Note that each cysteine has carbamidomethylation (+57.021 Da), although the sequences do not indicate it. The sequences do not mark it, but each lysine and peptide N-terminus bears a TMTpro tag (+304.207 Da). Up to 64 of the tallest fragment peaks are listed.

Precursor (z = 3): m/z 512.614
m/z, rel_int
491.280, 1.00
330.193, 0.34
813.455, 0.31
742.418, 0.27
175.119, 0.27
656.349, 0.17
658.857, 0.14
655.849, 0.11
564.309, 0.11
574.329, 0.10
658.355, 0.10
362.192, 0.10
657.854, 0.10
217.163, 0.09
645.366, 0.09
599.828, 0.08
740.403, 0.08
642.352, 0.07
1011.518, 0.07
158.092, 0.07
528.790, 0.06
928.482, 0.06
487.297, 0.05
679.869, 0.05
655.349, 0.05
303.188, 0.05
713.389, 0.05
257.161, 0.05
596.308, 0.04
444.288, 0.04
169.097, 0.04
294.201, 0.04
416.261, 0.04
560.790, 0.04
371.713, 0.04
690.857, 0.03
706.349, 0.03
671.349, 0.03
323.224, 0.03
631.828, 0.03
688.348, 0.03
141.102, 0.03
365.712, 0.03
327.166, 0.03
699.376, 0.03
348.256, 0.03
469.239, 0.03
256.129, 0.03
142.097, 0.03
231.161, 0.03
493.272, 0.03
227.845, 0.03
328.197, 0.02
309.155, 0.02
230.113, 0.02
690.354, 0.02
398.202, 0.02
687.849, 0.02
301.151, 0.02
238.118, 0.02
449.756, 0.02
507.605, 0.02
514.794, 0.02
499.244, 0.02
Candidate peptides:
1. RM[Oxidation]DAPASAAAVR, firm
Formula: C57[13C]7H111N19[15N]2O20S
Explained intensity: 56%
Cleavages seen: 11 of 11
Order taken from the database: none
Marked peaks: 175.119 (y1 +R); 416.261 (y4 +AAV); 487.297 (y5 +A); 574.329 (y6 +S); 645.366 (y7 +A); 742.418 (y8 +P); 371.713 (y8^2); 813.455 (y9 +A); 928.482 (y10 +D); 231.161 (b1^2 +R); 362.192 (b3^2 +M[Oxidation]D); 560.790 (b8^2); 596.308 (b9^2 +A); 631.828 (b10^2 +A); 158.092 (y1-17); 257.161 (y2-17); 328.197 (y3-17); 1011.518 (y11-64); 706.349 (b3-17); 491.280 (precursor-64^3); 230.113 (internal ASA); 238.118 (internal PAS-18); 256.129 (internal PAS); 301.151 (internal ASAA); 327.166 (internal APAS); 398.202 (internal PASAA); 469.239 (internal PASAAA)

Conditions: Sample origin: Homo sapiens. Recorded for this sample: method: TMTpro 18-plex, Orbitrap HCD MS2. For digestion, trypsin was used. The method of fragmentation was HCD.